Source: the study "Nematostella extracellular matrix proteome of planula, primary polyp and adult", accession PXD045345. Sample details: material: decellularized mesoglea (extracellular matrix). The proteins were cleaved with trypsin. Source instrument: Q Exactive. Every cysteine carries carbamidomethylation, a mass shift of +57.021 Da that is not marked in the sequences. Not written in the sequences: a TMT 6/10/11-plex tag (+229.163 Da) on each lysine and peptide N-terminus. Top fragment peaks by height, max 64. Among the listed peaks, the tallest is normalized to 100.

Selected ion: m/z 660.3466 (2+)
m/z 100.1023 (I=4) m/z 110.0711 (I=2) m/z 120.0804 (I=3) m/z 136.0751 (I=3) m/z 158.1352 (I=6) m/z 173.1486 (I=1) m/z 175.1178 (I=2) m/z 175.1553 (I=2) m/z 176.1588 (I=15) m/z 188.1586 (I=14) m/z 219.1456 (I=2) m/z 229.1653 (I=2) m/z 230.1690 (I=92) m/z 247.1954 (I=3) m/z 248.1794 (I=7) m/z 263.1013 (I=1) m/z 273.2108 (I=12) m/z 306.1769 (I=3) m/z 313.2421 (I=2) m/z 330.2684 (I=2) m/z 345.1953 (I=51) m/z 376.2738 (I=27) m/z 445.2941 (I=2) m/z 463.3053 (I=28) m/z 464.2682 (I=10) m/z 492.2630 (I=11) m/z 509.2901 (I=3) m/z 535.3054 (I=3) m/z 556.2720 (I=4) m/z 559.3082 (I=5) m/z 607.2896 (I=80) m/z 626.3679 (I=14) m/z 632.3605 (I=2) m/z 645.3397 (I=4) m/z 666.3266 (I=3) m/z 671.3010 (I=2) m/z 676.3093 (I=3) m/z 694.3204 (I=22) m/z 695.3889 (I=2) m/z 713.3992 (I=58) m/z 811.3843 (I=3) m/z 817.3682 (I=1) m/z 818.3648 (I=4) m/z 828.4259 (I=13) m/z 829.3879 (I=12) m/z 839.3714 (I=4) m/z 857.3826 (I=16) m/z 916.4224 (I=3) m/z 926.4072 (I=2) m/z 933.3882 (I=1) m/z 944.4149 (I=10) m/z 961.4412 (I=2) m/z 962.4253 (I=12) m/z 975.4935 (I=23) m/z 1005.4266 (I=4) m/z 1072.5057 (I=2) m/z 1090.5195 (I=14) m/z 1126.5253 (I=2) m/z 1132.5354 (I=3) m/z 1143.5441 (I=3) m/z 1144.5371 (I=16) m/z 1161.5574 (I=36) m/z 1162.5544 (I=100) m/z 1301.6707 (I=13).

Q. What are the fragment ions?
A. 120.0804: imm(F) | 136.0751: imm(Y) | 230.1690: whole tag | 263.1013: FD internal | 345.1953: b1 | 376.2738: y1 | 445.2941: y2-H2O | 463.3053: y2 | 464.2682: a2 | 492.2630: b2 | 607.2896: b3 | 626.3679: y3 | 666.3266: a4 | 676.3093: b4-H2O | 694.3204: b4 | 695.3889: y4-H2O | 713.3992: y4 | 828.4259: y5 | 829.3879: a5 | 839.3714: b5-H2O | 857.3826: b5 | 916.4224: a6 | 926.4072: b6-H2O | 944.4149: b6 | 975.4935: y6

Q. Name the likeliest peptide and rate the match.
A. DFDSYSK, high, 99%